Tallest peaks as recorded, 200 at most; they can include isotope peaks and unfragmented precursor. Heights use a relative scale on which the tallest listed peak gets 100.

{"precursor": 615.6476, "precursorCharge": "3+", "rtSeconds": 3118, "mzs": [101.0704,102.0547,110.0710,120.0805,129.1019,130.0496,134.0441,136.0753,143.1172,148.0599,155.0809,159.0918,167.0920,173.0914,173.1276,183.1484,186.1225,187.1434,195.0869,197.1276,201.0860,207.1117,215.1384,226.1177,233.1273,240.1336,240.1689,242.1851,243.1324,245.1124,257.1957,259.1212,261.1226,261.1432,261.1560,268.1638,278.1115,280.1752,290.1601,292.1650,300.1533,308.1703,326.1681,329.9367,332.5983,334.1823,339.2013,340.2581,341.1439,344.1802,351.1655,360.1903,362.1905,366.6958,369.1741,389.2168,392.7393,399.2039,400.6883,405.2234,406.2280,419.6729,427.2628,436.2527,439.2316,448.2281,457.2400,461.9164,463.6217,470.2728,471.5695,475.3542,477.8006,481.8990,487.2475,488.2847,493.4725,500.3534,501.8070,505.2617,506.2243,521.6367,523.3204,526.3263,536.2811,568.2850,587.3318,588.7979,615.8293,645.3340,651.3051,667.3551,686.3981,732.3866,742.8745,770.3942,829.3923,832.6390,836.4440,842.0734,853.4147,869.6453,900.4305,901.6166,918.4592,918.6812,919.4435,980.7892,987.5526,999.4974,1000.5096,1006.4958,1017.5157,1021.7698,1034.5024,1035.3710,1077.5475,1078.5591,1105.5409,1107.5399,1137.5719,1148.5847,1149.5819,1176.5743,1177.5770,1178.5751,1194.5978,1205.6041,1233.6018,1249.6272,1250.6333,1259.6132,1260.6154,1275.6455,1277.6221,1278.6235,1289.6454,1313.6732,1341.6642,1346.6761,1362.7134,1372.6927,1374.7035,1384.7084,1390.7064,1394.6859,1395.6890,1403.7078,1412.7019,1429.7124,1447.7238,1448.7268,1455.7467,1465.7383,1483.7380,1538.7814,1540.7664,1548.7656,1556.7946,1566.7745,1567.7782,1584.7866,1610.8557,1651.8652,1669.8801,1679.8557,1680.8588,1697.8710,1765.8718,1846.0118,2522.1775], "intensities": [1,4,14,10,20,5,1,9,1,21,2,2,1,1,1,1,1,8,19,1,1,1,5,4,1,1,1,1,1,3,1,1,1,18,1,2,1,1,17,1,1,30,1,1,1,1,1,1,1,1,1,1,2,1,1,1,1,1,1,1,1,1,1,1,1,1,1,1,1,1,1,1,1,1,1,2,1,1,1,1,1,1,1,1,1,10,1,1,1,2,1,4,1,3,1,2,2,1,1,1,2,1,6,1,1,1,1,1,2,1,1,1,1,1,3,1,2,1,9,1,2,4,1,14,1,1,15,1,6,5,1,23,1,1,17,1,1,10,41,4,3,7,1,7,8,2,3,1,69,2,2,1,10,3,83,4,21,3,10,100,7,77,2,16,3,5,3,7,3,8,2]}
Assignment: HGLPYVADRQGFAATLE - 99%
Modifications: none; Formula: C83H125N23O25; Calculated monoisotopic mass: 1843.9217 Da; Intensity explained: 71%; Taxon: Bos taurus
Fragment annotation:
  148.0599 y1
  261.1432 y2
  362.1905 y3
  1107.5399 y10
  195.0869 b2
  308.1703 b3
  405.2234 b4
  568.2850 b5
  667.3551 b6
  334.1823 b6++
  853.4147 b8
  505.2617 b9++
  1137.5719 b10
  1194.5978 b11
  1341.6642 b12
  1412.7019 b13
  1483.7380 b14
  1584.7866 b15
  1697.8710 b16
  130.0496 y1-H2O
  243.1324 y2-H2O
  344.1802 y3-H2O
  290.1601 b3-H2O
  588.7979 b11-H2O++
  1394.6859 b13-H2O
  1465.7383 b14-H2O
  1566.7745 b15-H2O
  1679.8557 b16-H2O
  167.0920 a2
  280.1752 a3
  1313.6732 a12
  1384.7084 a13
  1455.7467 a14
  1556.7946 a15
  1669.8801 a16
  155.0809 internal AT-H2O
  173.0914 internal AT
  187.1434 internal TL-CO
  197.1276 internal TL-H2O
  215.1384 internal TL
  233.1273 internal PY-CO
  261.1226 internal PY
  268.1638 internal GLP
  360.1903 internal PYV
  101.0704 Q immonium
  102.0547 E immonium
  110.0710 H immonium
  120.0805 F immonium
  136.0753 Y immonium
  406.2280 b4 M+1
  1395.6890 b13-H2O M+1
  1567.7782 b15-H2O M+1
  1680.8588 b16-H2O M+1

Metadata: The specimen is from Bos taurus. Digestion: none; peptides measured without protease treatment.